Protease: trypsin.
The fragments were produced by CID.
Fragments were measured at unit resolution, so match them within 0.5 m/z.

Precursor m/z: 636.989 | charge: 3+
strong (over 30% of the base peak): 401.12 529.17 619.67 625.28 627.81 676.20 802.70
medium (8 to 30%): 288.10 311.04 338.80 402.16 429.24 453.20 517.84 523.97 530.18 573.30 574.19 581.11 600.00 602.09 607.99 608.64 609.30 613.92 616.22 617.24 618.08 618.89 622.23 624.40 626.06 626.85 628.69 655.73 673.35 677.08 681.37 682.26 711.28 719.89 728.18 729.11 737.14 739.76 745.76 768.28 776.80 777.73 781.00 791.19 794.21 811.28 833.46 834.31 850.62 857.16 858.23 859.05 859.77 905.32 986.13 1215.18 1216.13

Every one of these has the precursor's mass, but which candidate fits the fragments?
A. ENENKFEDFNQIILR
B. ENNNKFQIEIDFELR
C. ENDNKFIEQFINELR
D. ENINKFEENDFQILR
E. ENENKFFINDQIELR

It's D: ENINKFEENDFQILR.

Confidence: confident
Explained peaks:
529.17	y4
401.12	y3
802.70	b13-H2O++ or b13-NH3++
676.20	y5
776.80	y12++
453.20	y7++ or b4-H2O
288.10	y2
728.18	b6-H2O
617.24	b10++
530.18	y4 M+1
655.73	y10++
517.84	y8++
833.46	y13++
402.16	y3 M+1
791.19	y6
811.28	b13++
429.24	b7-H2O++
581.11	b5-H2O
905.32	y7
719.89	y11++
729.11	b6-H2O M+1